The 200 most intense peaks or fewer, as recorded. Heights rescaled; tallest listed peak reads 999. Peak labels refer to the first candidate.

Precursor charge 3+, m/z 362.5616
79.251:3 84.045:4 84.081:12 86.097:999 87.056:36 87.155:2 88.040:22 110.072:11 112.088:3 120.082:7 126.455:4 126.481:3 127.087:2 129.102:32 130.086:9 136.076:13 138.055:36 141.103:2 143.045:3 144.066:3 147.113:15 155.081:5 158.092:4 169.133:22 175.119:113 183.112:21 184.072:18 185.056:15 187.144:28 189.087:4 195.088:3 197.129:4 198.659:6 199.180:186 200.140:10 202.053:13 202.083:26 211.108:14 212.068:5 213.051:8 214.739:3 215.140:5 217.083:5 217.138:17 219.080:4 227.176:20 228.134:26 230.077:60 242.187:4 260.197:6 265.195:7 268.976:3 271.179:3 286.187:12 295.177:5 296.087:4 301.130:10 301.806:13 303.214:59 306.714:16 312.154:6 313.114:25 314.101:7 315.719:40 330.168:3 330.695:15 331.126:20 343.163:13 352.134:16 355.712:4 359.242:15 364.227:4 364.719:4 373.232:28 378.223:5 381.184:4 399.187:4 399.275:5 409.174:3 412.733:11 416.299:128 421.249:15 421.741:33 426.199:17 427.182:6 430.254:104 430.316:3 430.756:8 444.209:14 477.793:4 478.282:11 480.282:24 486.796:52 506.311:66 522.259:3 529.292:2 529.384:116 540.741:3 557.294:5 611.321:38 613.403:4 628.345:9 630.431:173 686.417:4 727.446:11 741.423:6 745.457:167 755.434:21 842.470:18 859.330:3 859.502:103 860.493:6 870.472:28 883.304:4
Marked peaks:
- y1 +R, 175.12
- y2 +K, 303.21
- y3 +I, 416.30
- y4 +L, 529.38
- y4++, 265.20
- y5 +T, 630.43
- y5++, 315.72
- y6 +D, 745.46
- y6++, 373.23
- y7 +N, 859.50
- y7++, 430.25
- y8++ +I, 486.80
- b2 +II, 227.18
- b5 +NDT, 557.29
- y1-NH3, 158.09
- y2-NH3, 286.19
- y3-NH3, 399.28
- y3-NH3++, 200.14
- y5-NH3, 613.40
- y5-H2O++, 306.71
- y6-H2O, 727.45
- y6-H2O++, 364.23
- y6-NH3++, 364.72
- y7-NH3, 842.47
- y7-H2O++, 421.25
- y7-NH3++, 421.74
- y8-H2O++, 477.79
- y8-NH3++, 478.28
- a2, 199.18
- int TL-CO, 187.14
- int DT-CO, 189.09
- int TL-H2O, 197.13
- int ND-CO, 202.08
- int TL, 215.14
- int DT, 217.08
- int IN, 228.13
- int ND, 230.08
- int IK, 242.19
- int DTL-H2O, 312.15
- int NDT-H2O, 313.11
- int DTL, 330.17
- int NDT, 331.13
- int IND, 343.16
- int INDT, 444.21
- Imm-K-NH3, 84.08
- Imm-L/I, 86.10
- Imm-N, 87.06
- Imm-D, 88.04
- Imm-R-NH3, 112.09
- y7++ isotope, 430.76
Plausible peptides: {"IINDTLIKR": "very strong"}
PTMs: none
Molecular formula: C48H88N14O14
Calculated monoisotopic mass: 1084.6604 Da
Precursor error: +2.3 ppm
Cleavages seen: 8 of 8
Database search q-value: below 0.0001
Protein's organism: Sordaria macrospora

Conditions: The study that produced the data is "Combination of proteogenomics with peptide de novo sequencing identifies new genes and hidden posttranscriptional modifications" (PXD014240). The sample was taken from Sordaria macrospora. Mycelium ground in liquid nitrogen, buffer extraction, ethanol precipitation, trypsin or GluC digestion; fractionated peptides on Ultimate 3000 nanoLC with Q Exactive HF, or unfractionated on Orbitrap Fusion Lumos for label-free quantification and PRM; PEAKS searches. Experimental condition: strain: R19027 (wild type); genotype: wild type; genome: PRJNA391581; material: mycelium; time: 7 days; medium: BMM liquid medium; method: trypsin digestion, pH 8. Proteins were proteolysed with trypsin.